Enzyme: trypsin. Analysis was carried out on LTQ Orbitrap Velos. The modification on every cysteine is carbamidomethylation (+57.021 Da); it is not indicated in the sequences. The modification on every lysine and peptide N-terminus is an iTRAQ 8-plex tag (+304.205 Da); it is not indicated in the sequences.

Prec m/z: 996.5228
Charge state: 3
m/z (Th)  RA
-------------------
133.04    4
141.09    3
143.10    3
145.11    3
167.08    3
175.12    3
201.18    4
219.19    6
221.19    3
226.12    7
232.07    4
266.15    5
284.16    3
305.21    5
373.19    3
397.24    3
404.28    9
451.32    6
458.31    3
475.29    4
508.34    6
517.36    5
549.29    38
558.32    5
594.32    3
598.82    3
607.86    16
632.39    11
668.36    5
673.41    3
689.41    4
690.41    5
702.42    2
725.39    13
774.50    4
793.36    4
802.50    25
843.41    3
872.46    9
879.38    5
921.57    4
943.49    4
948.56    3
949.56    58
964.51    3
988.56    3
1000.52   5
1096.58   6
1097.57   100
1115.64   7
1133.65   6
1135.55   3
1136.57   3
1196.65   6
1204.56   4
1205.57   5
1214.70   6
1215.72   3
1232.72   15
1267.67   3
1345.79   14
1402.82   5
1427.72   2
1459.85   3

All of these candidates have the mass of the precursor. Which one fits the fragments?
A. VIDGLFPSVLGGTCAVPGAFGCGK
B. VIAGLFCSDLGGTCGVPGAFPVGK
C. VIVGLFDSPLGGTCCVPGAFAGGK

Answer: A
Matching b and y ions: 24 for A, 6 for B and 10 for C.

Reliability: fairly high
Fragment annotation:
m/z 451.32: y_1
m/z 508.34: y_2
m/z 668.36: y_3
m/z 725.39: y_4
m/z 872.46: y_5
m/z 943.49: y_6
m/z 1000.52: y_7
m/z 1097.57: y_8
m/z 549.29: y_8(2+)
m/z 1196.65: y_9
m/z 598.82: y_9(2+)
m/z 1267.67: y_10
m/z 1427.72: y_11
m/z 404.28: b_1
m/z 517.36: b_2
m/z 632.39: b_3
m/z 689.41: b_4
m/z 802.50: b_5
m/z 949.56: b_6
m/z 1133.65: b_8
m/z 1232.72: b_9
m/z 1345.79: b_10
m/z 1402.82: b_11
m/z 1459.85: b_12
m/z 1115.64: b_8-18
m/z 1214.70: b_9-18
m/z 774.50: a_5
m/z 921.57: a_6
m/z 226.12: int(PGA)
m/z 232.07: int(CA)
m/z 266.15: int(PSV-18)
m/z 284.16: int(PSV)
m/z 373.19: int(PGAF)
m/z 397.24: int(PSVL)
m/z 133.04: imm. C(cam)
m/z 305.21: whole tag